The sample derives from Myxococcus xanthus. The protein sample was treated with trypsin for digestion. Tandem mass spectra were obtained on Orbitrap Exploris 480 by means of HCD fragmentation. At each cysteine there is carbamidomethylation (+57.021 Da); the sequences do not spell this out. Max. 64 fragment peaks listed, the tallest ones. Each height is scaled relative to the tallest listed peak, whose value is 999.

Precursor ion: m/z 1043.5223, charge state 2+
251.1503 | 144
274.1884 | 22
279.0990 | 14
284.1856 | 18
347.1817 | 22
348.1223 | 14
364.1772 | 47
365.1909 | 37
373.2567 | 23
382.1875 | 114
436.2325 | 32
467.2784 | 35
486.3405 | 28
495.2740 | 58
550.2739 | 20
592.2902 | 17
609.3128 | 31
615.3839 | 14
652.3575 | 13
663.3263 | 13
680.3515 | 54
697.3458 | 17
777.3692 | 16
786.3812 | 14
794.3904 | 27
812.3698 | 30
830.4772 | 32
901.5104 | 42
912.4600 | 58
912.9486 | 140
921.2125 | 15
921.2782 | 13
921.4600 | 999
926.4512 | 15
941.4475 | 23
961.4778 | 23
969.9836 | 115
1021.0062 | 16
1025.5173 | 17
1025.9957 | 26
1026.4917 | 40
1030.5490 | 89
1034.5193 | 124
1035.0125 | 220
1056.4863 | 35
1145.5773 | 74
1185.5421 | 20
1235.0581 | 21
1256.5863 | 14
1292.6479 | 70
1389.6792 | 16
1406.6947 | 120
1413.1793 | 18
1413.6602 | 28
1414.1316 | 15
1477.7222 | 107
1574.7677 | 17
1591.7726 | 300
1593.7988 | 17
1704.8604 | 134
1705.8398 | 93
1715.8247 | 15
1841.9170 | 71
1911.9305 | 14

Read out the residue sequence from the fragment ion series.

The 2+ precursor at m/z 1043.5223 corresponds to a neutral mass of 2085.030 Da.

In the y series, reading runs from the C-terminus and begins at water plus a proton (19.018):
y2 274.1884: +255.1706 = tentatively R + V, order unknown
y3 373.2567: +99.0683 = V
y4 486.3405: +113.0838 = L/I
y5 615.3839: +129.0434 = E
y7 830.4772: +215.0933 = tentatively N + T, or Q + S, order unknown
y8 901.5104: +71.0332 = A
y9 1030.5490: +129.0386 = E
y10 1145.5773: +115.0283 = D
y11 1292.6479: +147.0706 = F
y12 1406.6947: +114.0468 = N
y13 1477.7222: +71.0275 = A
y14 1591.7726: +114.0504 = N
y15 1704.8604: +113.0878 = L/I
y16 1841.9170: +137.0566 = H
Difference between MH+ and the last y ion: 244.12 = tentatively F + P, or L/I + M, order unknown

b-ion ladder, read starting at the N-terminus, from a single proton (1.007):
b? 382.1875: +381.1802 = unidentified residues
b? 495.2740: +113.0865 = L/I
b? 609.3128: +114.0388 = N
b? 680.3515: +71.0387 = A
b? 794.3904: +114.0389 = N
b? 941.4475: +147.0571 = F
b? 1056.4863: +115.0388 = D
b? 1185.5421: +129.0558 = E
b? 1256.5863: +71.0442 = A
b? 1911.9305: +655.3442 = unidentified residues
Between the last b ion and the whole peptide (MH+ - H2O): 156.10 = R

Across the two ladders, b 1911.9305 to the complement of y 274.1884: 99.07 = V

Reading, N- to C-terminus: [244.12 Da]HLNANFDEA[215.0933 Da]ELVVR (unresolved stretches are given as masses). Leu and Ile weigh the same, so both are written L.

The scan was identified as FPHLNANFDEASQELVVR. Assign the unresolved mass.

The gap of 244.12 is FP, calculated 244.121.
The gap of 215.0933 is SQ, calculated 215.091.
The whole peptide comes to 2085.028 Da, against 2085.030 measured.

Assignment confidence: secure
Peak assignments:
274.1884  y2
373.2567  y3
486.3405  y4
615.3839  y5
830.4772  y7
901.5104  y8
1030.5490  y9
1145.5773  y10
1292.6479  y11
1406.6947  y12
1477.7222  y13
1591.7726  y14
1704.8604  y15
1841.9170  y16
921.4600  y16^2
969.9836  y17^2
382.1875  b3
495.2740  b4
609.3128  b5
680.3515  b6
794.3904  b7
941.4475  b8
1056.4863  b9
1185.5421  b10
1256.5863  b11
1911.9305  b17
1389.6792  y12-NH3
1574.7677  y14-NH3
912.4600  y16-H2O^2
912.9486  y16-NH3^2
961.4778  y17-NH3^2
364.1772  b3-H2O
592.2902  b5-NH3
663.3263  b6-NH3
777.3692  b7-NH3
467.2784  a4
652.3575  a6
1034.5193  p-H2O^2
1035.0125  p-NH3^2
251.1503  int. HL
365.1909  int. HLN
436.2325  int. HLNA